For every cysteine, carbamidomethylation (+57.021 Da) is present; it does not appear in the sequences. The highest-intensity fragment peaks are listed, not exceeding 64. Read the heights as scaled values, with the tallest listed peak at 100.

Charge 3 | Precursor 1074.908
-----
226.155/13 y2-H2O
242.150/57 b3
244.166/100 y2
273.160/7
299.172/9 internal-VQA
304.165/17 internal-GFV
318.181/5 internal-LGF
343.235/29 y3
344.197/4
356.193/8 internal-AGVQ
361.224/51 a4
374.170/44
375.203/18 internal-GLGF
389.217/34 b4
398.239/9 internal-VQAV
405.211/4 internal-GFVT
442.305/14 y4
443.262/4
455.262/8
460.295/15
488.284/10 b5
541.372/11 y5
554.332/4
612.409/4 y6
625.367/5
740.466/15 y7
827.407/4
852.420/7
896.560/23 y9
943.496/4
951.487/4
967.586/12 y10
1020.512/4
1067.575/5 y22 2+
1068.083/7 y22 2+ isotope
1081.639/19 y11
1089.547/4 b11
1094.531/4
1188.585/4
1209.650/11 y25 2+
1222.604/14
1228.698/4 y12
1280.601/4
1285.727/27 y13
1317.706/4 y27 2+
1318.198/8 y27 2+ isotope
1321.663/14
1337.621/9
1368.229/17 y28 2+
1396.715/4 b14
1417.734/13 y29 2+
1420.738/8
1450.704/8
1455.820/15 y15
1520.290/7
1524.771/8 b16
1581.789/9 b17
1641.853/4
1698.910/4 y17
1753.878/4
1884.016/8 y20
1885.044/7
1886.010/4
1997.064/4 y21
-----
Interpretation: ALGFVTSEGQVHLGGAGWGLGFNAGVQAVVVPK
Estimated probability: 0.99
Modifications: none | Molecular formula: C148H228N40O41 | Calculated monoisotopic mass: 3221.6986 Da | Protein: Outer membrane protein P1 (MXAN_7040, Q1CWS0) | Location: 171-203 | Observed mass: 3221.702 Da

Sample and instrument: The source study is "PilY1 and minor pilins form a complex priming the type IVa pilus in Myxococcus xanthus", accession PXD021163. The biological source of the sample is Myxococcus xanthus DK 1622. The sample: strain: DK1622 derivative. Proteins were proteolysed with trypsin. Spectrometer: Q Exactive.